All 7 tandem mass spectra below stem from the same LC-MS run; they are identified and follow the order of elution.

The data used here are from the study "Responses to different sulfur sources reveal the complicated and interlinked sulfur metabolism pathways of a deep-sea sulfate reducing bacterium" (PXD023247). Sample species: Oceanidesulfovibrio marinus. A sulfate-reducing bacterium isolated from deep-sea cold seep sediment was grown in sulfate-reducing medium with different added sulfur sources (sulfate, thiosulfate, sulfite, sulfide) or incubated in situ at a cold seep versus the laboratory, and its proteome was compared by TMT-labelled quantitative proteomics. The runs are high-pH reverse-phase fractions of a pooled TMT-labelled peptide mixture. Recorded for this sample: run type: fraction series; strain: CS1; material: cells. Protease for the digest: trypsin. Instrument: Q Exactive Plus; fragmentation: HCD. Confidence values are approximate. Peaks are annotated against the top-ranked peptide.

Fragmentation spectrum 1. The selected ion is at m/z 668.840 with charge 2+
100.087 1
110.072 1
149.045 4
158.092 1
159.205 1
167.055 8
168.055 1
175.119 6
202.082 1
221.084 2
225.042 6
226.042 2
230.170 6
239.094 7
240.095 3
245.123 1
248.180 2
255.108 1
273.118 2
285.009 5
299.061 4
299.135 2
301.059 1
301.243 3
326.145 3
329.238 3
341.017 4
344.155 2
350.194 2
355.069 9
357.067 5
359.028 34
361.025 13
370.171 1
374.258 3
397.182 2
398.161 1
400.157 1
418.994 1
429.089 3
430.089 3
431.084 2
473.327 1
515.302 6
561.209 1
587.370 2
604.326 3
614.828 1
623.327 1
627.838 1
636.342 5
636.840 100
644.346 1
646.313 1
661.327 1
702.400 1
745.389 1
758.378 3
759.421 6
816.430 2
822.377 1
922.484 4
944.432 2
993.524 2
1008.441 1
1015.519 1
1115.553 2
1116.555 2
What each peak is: 175.12 (y1); 822.38 (y7); 1008.44 (y9); 329.24 (b1); 515.30 (b3); 644.35 (b4); 745.39 (b5); 816.43 (b6); 1015.52 (b8); 158.09 (y1-17); 758.38 (y7-64); 301.24 (a1); 636.84 (prec-64(2+)); 230.17 (intact tag)
Candidate: [+229.1629]-VADETAQAM[+15.9949]R
Assignment confidence: 90%
Chemical formula: C51[13C]4H94N15[15N]O20S
Bonds covered: 7 of 9

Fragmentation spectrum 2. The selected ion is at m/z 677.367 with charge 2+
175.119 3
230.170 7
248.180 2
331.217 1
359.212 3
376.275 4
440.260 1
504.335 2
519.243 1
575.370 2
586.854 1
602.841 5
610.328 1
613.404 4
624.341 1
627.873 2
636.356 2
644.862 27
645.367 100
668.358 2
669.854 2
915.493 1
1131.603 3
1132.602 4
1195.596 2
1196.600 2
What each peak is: 376.28 (y1); 504.34 (y2); 575.37 (y3); 359.21 (b1); 519.24 (b2); 331.22 (a1); 645.37 (prec-64(2+)); 668.36 (prec-18(2+)); 230.17 (intact tag)
Candidate: [+229.1629]-EC[+57.0215]M[+15.9949]LAQK[+229.1629]
Assignment confidence: 90%
Chemical formula: C51[13C]8H102N12[15N]2O17S2
Bonds covered: 5 of 6

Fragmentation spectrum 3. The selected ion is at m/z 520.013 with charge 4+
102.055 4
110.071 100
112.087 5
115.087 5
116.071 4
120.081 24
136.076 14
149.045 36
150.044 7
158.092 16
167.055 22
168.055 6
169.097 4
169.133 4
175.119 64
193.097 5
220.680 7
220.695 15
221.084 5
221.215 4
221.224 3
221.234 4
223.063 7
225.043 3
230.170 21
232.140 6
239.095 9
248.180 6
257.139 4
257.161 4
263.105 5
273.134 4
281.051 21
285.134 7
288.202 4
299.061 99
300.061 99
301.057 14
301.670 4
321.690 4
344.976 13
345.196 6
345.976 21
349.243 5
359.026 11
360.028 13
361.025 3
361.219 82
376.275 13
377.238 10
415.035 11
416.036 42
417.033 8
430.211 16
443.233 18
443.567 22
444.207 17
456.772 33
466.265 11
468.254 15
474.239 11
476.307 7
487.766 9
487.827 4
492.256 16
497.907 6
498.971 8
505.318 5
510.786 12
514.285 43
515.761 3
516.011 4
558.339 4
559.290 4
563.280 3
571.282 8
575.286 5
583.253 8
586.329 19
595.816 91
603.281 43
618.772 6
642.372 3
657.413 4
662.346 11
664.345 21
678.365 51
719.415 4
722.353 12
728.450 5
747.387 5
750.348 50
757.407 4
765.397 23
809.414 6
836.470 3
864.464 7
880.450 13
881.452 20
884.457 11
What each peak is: 175.12 (y1); 586.33 (y6); 456.77 (y9(2+)); 514.29 (y10(2+)); 595.82 (y11(2+)); 664.35 (y12(2+)); 443.23 (y12(3+)); 492.26 (y13(3+)); 345.20 (b1); 474.24 (b2); 603.28 (b3); 750.35 (b4); 444.21 (b5(2+)); 583.25 (b7(2+)); 618.77 (b8(2+)); 497.91 (b10(3+)); 158.09 (y1-17); 575.29 (a3); 722.35 (a4); 102.06 (imm. E); 110.07 (imm. H); 112.09 (imm. R-17); 120.08 (imm. F); 136.08 (imm. Y); 230.17 (intact tag); 443.57 (y12(3+) 13C)
Candidate: [+229.1629]-DEEFHYDAVRPGSVAR
Assignment confidence: 99%
Chemical formula: C88[13C]4H138N25[15N]O29
Bonds covered: 10 of 15

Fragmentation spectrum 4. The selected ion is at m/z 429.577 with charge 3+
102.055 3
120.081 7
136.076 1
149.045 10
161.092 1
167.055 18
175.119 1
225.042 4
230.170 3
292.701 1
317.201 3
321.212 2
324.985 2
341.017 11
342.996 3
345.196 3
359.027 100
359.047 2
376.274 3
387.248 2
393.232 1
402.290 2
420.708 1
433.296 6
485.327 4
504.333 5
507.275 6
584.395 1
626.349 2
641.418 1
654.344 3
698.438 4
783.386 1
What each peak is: 376.27 (y1); 433.30 (y2); 504.33 (y3); 783.39 (b5); 136.08 (imm. Y); 230.17 (intact tag)
Candidate: [+229.1629]-TSMYAAGK[+229.1629]
Assignment confidence: 90%
Chemical formula: C51[13C]8H97N11[15N]2O16S
Bonds covered: 3 of 7

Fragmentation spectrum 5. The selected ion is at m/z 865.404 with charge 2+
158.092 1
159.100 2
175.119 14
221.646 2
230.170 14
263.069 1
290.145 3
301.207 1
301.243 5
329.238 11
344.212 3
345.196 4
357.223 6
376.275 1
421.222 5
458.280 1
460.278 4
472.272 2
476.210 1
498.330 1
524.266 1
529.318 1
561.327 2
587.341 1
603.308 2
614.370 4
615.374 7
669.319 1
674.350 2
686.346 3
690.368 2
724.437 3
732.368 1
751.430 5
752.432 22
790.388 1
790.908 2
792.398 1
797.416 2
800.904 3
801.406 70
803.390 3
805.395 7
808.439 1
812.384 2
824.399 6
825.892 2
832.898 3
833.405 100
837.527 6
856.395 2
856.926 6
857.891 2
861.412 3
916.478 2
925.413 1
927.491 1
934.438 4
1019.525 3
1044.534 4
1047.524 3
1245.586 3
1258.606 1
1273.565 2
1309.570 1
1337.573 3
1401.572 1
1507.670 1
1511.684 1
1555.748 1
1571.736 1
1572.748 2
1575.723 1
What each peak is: 175.12 (y1); 421.22 (y3); 925.41 (y7); 1401.57 (y11); 329.24 (b1); 460.28 (b2); 561.33 (b3); 690.37 (b4); 805.40 (b5); 934.44 (b6); 1047.52 (b7); 158.09 (y1-17); 357.22 (y3-64); 732.37 (y6-64); 861.41 (y7-64); 1337.57 (y11-64); 1245.59 (b9-64); 301.24 (a1); 1019.53 (a7); 833.41 (prec-64(2+)); 856.40 (prec-18(2+)); 230.17 (intact tag)
Candidate: [+229.1629]-VMTEDEIM[+15.9949]DM[+15.9949]VR
Assignment confidence: 99%
Chemical formula: C67[13C]4H121N16[15N]O26S3
Bonds covered: 9 of 11
Protein: Transcriptional regulator (DQK91_08615, A0A6P1ZHX4)
Another precursor seems to contribute: [+229.1629]-NQMAELQPIGEDR/2 at m/z 865.44, with 290.15 (y2); 472.27 (b2); 476.21 (y4); 603.31 (b3); 674.35 (b4); 686.35 (y6); 803.39 (b5); 916.48 (b6); 927.49 (y8); 1044.53 (b7); 1258.61 (y11)

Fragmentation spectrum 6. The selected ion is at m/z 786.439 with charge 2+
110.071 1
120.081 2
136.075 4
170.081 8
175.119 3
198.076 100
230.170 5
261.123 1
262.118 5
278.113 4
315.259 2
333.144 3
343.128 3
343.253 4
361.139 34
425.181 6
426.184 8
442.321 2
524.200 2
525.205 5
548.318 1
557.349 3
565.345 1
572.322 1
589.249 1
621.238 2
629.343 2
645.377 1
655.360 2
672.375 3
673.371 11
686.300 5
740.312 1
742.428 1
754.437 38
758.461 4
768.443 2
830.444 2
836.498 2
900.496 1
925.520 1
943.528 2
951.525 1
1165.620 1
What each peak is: 175.12 (y1); 629.34 (y5); 742.43 (y6); 900.50 (y8); 343.25 (b1); 442.32 (b2); 557.35 (b3); 672.38 (b4); 830.44 (b6); 943.53 (b7); 565.35 (y5-64); 836.50 (y8-64); 951.53 (y9-64); 1165.62 (y11-64); 925.52 (b7-18); 315.26 (a1); 754.44 (prec-64(2+)); 230.17 (intact tag)
Candidate: [+229.1629]-IVDDASLPPLM[+15.9949]R
Assignment confidence: 90%
Chemical formula: C66[13C]4H119N16[15N]O21S
Bonds covered: 7 of 11
Protein: Leucine-binding protein domain-containing protein (DQK91_20595, A0A6P1ZBK3)

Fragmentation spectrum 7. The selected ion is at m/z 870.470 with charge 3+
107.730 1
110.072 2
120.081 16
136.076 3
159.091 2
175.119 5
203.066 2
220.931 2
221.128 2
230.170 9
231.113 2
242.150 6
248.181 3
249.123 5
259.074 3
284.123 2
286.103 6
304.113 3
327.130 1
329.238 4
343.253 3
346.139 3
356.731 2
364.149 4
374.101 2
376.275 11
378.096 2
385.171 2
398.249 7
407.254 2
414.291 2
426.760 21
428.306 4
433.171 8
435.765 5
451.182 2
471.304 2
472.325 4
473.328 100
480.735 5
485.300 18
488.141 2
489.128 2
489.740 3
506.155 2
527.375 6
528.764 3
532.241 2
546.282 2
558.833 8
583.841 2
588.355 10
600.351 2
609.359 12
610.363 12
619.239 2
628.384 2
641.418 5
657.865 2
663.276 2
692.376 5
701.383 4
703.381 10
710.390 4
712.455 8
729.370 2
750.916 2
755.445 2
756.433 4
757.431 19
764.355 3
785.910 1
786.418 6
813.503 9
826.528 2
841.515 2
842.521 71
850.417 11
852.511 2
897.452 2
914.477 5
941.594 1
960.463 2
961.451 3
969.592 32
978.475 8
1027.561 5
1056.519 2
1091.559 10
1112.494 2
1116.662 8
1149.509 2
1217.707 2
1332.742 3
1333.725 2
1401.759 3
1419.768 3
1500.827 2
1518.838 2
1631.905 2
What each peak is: 376.28 (y1); 473.33 (y2); 588.36 (y3); 703.38 (y4); 850.42 (y5); 978.48 (y6); 489.74 (y6(2+)); 1091.56 (y7); 546.28 (y7(2+)); 329.24 (b1); 428.31 (b2); 527.38 (b3); 641.42 (b4); 712.46 (b5); 813.50 (b6); 969.59 (b8); 1116.66 (b9); 1217.71 (b10); 1332.74 (b11); 1419.77 (b12); 1518.84 (b13); 1631.91 (b14); 786.42 (y5-64); 914.48 (y6-64); 960.46 (y6-18); 961.45 (y6-17); 480.74 (y6-18(2+)); 1027.56 (y7-64); 852.51 (b7-18); 1401.76 (b12-18); 1500.83 (b13-18); 941.59 (a8); 203.07 (int. DS); 221.13 (int. FT-28); 231.11 (int. FT-18); 242.15 (int. LQ); 249.12 (int. FT); 286.10 (int. TDS-18); 304.11 (int. TDS); 346.14 (int. FTD-18); 364.15 (int. FTD); 378.10 (int. M[+15.9949]DD); 451.18 (int. FTDS); 506.16 (int. QM[+15.9949]DD); 120.08 (imm. F); 230.17 (intact tag)
Candidate: [+229.1629]-VVVNATGVFTDSVLQM[+15.9949]DDPK[+229.1629]
Assignment confidence: 99%
Chemical formula: C109[13C]8H191N25[15N]2O37S
Bonds covered: 18 of 19
Protein: Glycerol-3-phosphate dehydrogenase/oxidase (E8L03_18780, A0ABX6NJK8)